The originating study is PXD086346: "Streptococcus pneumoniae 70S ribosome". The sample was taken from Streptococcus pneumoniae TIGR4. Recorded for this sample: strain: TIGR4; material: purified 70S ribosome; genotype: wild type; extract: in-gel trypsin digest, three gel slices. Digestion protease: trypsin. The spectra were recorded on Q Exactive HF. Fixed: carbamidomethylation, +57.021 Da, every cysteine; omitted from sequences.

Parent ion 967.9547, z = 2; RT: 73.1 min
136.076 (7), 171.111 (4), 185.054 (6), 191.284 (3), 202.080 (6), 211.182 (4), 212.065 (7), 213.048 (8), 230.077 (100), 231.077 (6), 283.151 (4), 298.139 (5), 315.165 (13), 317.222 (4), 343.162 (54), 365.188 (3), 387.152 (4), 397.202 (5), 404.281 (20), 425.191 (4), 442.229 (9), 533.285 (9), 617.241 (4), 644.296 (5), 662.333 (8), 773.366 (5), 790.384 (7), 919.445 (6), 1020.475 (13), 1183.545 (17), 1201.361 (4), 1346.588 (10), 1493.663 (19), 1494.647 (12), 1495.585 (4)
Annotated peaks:
317.222 → y3 +GLK
533.285 → y5 +ES
662.333 → y6 +E
790.384 → y7 +Q
919.445 → y8 +E
1020.475 → y9 +T
1183.545 → y10 +Y
1346.588 → y11 +Y
1493.663 → y12 +F
230.077 → b2 +DN
343.162 → b3 +L
442.229 → b4 +V
773.366 → y7-NH3
212.065 → b2-H2O
213.048 → b2-NH3
202.080 → a2
315.165 → a3
171.111 → internal GL
387.152 → internal EQE
136.076 → imm. Y
Potential peptides:
1. DNLVFYYTEQEESGLK	99%
PTMs: none
Chemical formula: C87H127N19O31
Calculated mass: 1933.8945 Da
Precursor error: +0.2 ppm
Intensity explained: 78%
Source protein: Peptidoglycan-N-acetylglucosamine deacetylase (pgdA, Q8DP63)
Position in protein: 108-123
Organism: Streptococcus pneumoniae
Precursor neutral mass: 1933.895 Da
Order not shown by the fragments: D1-N2, E12-S13, G14-K16